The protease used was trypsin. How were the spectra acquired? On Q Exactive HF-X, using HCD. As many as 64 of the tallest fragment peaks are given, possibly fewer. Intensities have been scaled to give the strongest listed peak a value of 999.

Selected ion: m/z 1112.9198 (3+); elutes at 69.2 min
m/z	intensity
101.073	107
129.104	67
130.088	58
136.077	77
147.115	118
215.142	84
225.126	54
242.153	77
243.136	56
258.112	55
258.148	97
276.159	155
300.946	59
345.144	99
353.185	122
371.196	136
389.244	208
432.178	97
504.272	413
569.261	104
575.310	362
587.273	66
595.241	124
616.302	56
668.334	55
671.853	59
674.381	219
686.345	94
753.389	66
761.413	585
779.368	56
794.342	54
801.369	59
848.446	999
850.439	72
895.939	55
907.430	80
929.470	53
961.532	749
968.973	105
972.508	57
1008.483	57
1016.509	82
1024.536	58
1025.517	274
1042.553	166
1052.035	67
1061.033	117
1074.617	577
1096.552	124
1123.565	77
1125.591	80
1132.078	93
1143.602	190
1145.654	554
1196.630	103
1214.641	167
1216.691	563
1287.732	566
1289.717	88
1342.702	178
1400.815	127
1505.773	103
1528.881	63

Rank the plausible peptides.
EIQSEVDKLTAQYSSEQLAAALLSSVADLEK
Match confidence: 99%

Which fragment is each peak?
y_1 147.12
y_2 276.16
y_3 389.24
y_4 504.27
y_5 575.31
y_6 674.38
y_7 761.41
y_8 848.45
y_9 961.53
y_10 1074.62
y_11 1145.65
y_12 1216.69
y_13 1287.73
y_14 1400.82
y_15 1528.88
b_2 243.14
b_3 371.20
b_5 587.27
b_6 686.35
b_7 801.37
b_8 929.47
b_9 1042.55
b_10 1143.60
b_11 1214.64
b_12 1342.70
b_12²⁺ 671.85
b_13 1505.77
b_13²⁺ 753.39
b_17²⁺ 968.97
b_18²⁺ 1025.52
b_19²⁺ 1061.03
b_20²⁺ 1096.55
b_21²⁺ 1132.08
y_1-H2O 129.10
y_1-NH3 130.09
y_2-H2O 258.15
b_2-H2O 225.13
b_3-H2O 353.19
b_5-H2O 569.26
b_6-H2O 668.33
b_9-H2O 1024.54
b_10-H2O 1125.59
b_11-H2O 1196.63
b_16-H2O²⁺ 895.94
b_18-H2O²⁺ 1016.51
b_19-H2O²⁺ 1052.04
b_21-NH3²⁺ 1123.57
a_2 215.14
int(IQ) 242.15
int(EQ) 258.11
int(QSE) 345.14
int(SSEQ) 432.18
Imm-Q 101.07
Imm-Y 136.08

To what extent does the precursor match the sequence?
With a calculated m/z of 1112.9067, the error comes to +11.7 ppm.